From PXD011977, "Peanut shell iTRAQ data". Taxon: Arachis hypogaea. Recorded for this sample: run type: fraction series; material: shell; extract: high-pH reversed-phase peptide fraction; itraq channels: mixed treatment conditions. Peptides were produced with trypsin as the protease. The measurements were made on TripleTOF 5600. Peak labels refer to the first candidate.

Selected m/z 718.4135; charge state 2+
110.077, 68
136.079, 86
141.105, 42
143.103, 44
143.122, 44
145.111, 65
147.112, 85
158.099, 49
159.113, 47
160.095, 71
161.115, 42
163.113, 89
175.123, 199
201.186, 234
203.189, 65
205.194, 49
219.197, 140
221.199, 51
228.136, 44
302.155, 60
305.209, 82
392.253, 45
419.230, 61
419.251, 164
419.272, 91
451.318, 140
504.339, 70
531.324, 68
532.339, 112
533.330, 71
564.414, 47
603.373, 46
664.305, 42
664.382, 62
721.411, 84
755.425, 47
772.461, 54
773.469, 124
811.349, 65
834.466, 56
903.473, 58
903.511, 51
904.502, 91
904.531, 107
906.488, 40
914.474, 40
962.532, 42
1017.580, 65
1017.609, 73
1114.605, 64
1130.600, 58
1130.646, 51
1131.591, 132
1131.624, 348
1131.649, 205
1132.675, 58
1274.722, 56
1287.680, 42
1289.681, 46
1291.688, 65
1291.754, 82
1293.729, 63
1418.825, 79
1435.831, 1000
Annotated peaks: nothing assigned
Rank 1: no confident match
Measured neutral mass: 1434.812 Da